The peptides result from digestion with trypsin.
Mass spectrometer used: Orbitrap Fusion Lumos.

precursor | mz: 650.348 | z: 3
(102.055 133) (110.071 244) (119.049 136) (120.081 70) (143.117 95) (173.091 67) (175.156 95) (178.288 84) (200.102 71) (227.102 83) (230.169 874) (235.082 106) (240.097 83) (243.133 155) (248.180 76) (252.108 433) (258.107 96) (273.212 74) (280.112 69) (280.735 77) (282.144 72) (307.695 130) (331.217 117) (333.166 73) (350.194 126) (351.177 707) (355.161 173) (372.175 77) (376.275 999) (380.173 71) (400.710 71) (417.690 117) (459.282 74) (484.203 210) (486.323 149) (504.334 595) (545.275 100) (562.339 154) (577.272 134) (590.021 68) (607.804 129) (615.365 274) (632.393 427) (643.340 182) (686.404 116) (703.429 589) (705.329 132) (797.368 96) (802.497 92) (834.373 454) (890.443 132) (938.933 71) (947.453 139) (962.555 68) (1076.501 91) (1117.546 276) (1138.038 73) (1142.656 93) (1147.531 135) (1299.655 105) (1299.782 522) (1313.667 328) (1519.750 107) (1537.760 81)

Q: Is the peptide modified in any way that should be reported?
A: Modified: yes (a TMT 6/10/11-plex tag on K15).

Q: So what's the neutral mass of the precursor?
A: Applying (m/z − 1.00728) × 3 yields 1948.022 Da.

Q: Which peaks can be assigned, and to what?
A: 376.275 is y1; 504.334 is y2; 632.393 is y3; 703.429 is y4; 802.497 is y5; 252.108 is b2; 351.177 is b3; 577.272 is b5; 705.329 is b6; 834.373 is b7; 417.690 is b7++; 947.453 is b8; 1076.501 is b9; 1147.531 is b10; 486.323 is y2-H2O; 615.365 is y3-NH3; 686.404 is y4-NH3; 235.082 is b2-NH3; 333.166 is b3-H2O; 200.102 is int(AQ); 227.102 is int(PE); 240.097 is int(EQ-H2O); 243.133 is int(EL); 258.107 is int(EQ); 355.161 is int(PEQ); 372.175 is int(ELE); 484.203 is int(PEQE); 102.055 is immonium E; 110.071 is immonium H; 230.169 is cleaved tag

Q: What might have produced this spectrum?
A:
1. NHVPEQELEAVAQQK[+229.1629] (0.99)

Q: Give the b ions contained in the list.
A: b2, b3, b5, b6, b7, b8, b9 and b10.